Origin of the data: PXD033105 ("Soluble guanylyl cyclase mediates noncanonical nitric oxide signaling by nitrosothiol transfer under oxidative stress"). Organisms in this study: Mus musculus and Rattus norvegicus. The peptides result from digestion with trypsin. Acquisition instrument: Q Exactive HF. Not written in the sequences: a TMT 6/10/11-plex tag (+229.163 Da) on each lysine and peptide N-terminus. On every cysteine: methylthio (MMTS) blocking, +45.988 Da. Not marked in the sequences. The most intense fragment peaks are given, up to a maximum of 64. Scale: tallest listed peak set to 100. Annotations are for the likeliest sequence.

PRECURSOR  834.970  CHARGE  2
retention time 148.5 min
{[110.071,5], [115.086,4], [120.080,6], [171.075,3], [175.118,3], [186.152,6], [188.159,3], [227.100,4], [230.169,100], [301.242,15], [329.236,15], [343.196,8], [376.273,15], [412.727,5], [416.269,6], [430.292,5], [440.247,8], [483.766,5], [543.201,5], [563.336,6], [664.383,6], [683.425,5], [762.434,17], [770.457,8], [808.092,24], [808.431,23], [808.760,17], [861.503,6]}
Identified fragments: y1 +K = 376.27 | y5 = 762.43 | y6 +V = 861.50 | b1 +V = 329.24 | b2 +S = 416.27 | b3 +F = 563.34 | b4 +T = 664.38 | b6 +GS = 808.43 | a1 = 301.24 | immonium F = 120.08 | whole tag = 230.17
Likeliest peptide: VSFTGSVPTGMK
Assignment confidence: 99%
Share of listed intensity explained: 64%
Organism: Rattus norvegicus
Observed mass: 1667.925 Da